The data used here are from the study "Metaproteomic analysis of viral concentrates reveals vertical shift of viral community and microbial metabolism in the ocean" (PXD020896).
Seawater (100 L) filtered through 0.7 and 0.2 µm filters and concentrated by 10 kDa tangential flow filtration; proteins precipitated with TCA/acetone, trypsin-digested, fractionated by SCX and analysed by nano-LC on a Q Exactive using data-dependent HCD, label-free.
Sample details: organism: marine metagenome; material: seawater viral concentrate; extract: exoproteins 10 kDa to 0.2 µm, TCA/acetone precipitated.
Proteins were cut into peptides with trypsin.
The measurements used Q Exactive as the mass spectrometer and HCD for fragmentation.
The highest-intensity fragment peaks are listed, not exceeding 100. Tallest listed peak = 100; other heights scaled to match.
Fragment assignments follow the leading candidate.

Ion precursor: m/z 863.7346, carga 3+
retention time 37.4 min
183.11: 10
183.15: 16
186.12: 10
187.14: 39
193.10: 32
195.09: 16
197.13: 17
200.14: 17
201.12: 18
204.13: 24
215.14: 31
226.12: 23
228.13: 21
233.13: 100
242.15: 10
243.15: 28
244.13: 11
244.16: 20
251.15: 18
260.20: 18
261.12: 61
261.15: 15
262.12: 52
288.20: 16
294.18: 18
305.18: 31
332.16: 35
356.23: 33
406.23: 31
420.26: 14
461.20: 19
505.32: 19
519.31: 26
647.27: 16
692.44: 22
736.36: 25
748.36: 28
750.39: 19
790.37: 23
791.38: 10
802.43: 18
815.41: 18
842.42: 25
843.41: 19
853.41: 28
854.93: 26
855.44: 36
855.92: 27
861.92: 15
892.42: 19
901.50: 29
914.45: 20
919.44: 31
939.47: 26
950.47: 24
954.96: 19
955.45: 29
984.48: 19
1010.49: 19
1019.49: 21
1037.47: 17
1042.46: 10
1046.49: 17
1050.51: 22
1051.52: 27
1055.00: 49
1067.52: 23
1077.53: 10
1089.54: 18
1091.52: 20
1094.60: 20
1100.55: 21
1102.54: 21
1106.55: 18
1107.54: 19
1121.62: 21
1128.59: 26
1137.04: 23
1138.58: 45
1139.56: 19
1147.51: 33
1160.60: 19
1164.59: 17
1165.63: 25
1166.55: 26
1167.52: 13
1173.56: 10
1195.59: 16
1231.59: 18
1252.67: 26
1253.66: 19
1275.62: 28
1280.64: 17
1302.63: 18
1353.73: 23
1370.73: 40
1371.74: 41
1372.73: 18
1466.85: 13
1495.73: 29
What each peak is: 204.13: y2+ +GK, 305.18: y3+ +T, 406.23: y4+ +T, 519.31: y5+ +L, 939.47: y9+, 1067.52: y10+ +Q, 1138.58: y11+ +A, 1275.62: y12+ +H, 1495.73: y14+ +GY, 748.36: y14++, 861.92: y16++ +QV, 919.44: y17++ +D, 954.96: y18++ +A, 1019.49: y19++ +E, 1055.00: y20++ +A, 790.37: y22+++ +PY, 186.12: y2-H2O+, 1050.51: y10-NH3+, 853.41: y16-NH3++, 1010.49: y19-H2O++, 1046.49: y20-NH3++, 193.10: a2+, 332.16: internal-PYA, 461.20: internal-PYAE, 647.27: internal-PYAEAD, 955.45: y18++ 13C, 1051.52: y10-NH3+ 13C
Candidate: GYPYAEADQVGYHAQSAFDLTTGK - 0.99
Modified residues: none
Error: +0.0 ppm
Share of listed intensity explained: 30%
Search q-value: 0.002
Precursor neutral mass: 2588.182 Da
Residues the ladder does not order: G1-Y2, P3-Y4, Q9-V10, G11-Y12, S16-D19, G23-K24